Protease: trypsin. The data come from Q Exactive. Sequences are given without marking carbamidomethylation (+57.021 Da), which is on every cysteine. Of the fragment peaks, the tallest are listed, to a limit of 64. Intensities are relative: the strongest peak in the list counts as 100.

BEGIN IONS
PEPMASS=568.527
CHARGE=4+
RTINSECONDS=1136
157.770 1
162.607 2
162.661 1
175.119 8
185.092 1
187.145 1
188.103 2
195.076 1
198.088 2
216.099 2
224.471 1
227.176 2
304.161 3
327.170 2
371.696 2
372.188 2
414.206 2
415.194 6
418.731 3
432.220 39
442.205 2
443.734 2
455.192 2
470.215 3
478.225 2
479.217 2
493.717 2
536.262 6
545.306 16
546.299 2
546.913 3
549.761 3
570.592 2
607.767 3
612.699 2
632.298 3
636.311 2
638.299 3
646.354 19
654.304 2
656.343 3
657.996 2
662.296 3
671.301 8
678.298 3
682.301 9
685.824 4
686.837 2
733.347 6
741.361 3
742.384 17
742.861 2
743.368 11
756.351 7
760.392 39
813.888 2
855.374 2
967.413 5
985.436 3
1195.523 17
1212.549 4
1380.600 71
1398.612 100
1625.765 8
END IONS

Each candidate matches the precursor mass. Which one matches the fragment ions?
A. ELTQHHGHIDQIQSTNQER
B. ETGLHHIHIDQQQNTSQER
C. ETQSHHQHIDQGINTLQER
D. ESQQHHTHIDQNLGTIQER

C fits best. Matched b and y ions stand at 3 for A, 3 for B, 12 for C and 9 for D.

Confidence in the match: high
Annotated peaks: y1 175.119; int. QS-CO 188.103; int. QS-H2O 198.088; int. QS 216.099; y2 304.161; y6-H2O++ 371.696; y6-NH3++ 372.188; y3-H2O 414.206; y3-NH3 415.194; y3 432.220; y4 545.306; b9++ 549.761; y5 646.354; b11-H2O++ 662.296; b11++ 671.301; y6-H2O 742.384; y6-NH3 743.368; b13++ 756.351; y6 760.392; b15-NH3++ 855.374; b8-H2O 967.413; b8 985.436; b10-H2O 1195.523; b12-H2O 1380.600; b12 1398.612; b14 1625.765